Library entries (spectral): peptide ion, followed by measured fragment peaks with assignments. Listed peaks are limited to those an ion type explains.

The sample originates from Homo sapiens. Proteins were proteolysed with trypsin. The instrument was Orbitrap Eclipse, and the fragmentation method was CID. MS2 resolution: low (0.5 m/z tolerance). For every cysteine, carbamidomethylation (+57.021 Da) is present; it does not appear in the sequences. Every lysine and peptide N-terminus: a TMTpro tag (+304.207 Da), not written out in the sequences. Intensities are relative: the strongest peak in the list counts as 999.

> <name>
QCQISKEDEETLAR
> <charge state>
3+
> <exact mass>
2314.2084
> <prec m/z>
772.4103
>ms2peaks
460.29:192 "y_4",589.47:225 "y_5",677.70:489 "b_6++",718.42:999 "y_6",721.52:285 "b_3"
798.16:147 "y_11++",799.84:809 "b_8++",833.50:238 "y_7",919.70:165 "b_10-H2O++",928.63:311 "b_10++"
942.17:257 "y_13++",962.58:215 "y_8",1026.67:141 "b_12-H2O++",1071.32:404 "b_13++"
Confidence in the match: secure, 99%

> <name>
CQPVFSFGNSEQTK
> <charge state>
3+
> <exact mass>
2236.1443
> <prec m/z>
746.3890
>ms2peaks
395.44:149 "b_4++",451.36:725 "y_1",452.51:141 "y_1 iso1",534.59:152 "y_7++",552.49:526 "y_2"
553.38:199 "y_2 iso1",593.41:316 "b_2",608.30:163 "y_8++",614.68:140 "b_8++",651.65:192 "y_9++"
680.53:441 "y_3",715.25:608 "b_10++",789.57:369 "b_4",790.64:188 "b_4 iso1",809.67:161 "y_4"
894.41:999 "b_13++",896.61:133 "y_5",936.62:409 "b_5",937.74:262 "b_5 iso1",1023.78:216 "b_6"
1170.76:246 "b_7",1171.85:190 "b_7 iso1"
Confidence in the match: secure, 99%

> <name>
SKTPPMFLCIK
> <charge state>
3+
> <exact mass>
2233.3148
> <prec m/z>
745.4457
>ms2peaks
451.44:731 "y_1",463.44:535 "b_3++",564.53:521 "y_2",625.99:641 "b_6++",655.50:999 "y_8++"
699.55:885 "b_7++",724.58:933 "y_3",755.94:240 "b_8++",824.74:90 "b_2",836.14:882 "b_9++"
837.67:540 "y_4",892.75:395 "b_10++",897.85:99 "a_3",925.77:652 "b_3",984.82:281 "y_5"
1212.88:167 "y_7",1309.94:649 "y_8",1310.86:99 "y_8 iso1"
Confidence in the match: secure, 99%

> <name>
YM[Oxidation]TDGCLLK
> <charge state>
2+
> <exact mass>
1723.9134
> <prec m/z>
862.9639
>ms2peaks
451.36:87 "y_1",468.39:36 "b_1",564.52:54 "y_2",677.60:35 "y_3",831.16:999 "b_4"
832.24:74 "b_4 iso1",894.77:85 "y_5",1110.95:27 "y_7",1161.91:43 "b_7",1274.84:58 "b_8"
Confidence in the match: secure, 99%